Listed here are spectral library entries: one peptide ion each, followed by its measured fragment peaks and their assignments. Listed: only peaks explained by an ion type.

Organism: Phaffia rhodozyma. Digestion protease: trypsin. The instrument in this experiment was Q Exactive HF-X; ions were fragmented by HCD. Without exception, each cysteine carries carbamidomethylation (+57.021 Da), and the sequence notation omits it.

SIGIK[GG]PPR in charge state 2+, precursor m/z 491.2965
173.128	999	a2
175.119	100	y1
201.123	206	b2
258.145	53	b3
306.185	28	y4^2
369.224	85	y3
413.250	20	int(GIK[GG])
611.362	68	y4
781.468	165	y6
Match confidence: probable, 95%